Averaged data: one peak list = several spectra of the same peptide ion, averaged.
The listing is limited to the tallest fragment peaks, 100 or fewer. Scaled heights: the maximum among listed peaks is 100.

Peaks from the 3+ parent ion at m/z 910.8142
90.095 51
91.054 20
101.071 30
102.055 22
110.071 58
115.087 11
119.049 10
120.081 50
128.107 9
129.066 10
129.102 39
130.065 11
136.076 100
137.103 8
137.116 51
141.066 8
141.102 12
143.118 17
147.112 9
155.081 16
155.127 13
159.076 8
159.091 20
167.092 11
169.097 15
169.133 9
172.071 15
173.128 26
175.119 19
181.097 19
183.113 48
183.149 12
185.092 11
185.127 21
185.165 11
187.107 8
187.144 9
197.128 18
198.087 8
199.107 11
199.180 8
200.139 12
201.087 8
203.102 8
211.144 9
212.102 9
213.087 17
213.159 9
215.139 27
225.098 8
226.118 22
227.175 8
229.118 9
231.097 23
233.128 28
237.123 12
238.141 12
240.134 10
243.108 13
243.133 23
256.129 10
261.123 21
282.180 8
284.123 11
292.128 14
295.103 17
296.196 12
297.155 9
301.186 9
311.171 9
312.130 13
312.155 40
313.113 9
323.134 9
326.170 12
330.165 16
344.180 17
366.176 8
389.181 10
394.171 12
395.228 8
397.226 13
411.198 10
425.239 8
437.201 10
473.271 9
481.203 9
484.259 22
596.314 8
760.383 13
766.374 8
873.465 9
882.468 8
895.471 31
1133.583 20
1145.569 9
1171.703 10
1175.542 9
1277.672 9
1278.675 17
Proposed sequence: VTELLSLVGLGDK(+8.01)HDSYPSNLSGGQK(+8.01) [0.60]
Fragment matches:
136.076	immonium Y
110.071	immonium H
137.116	y1-H2O
183.113	b2-H2O
312.155	b3-H2O
895.471	y9
101.071	immonium Q
173.128	a2
102.055	immonium E
484.259	y5
344.180	internal TEL
330.165	b3
397.226	y4
243.108	internal GGQ
155.127	y1
326.170	internal TEL-H2O
1145.569	y11
425.239	b4-H2O

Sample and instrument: Sample origin: Escherichia coli. Peptide fragmentation: HCD.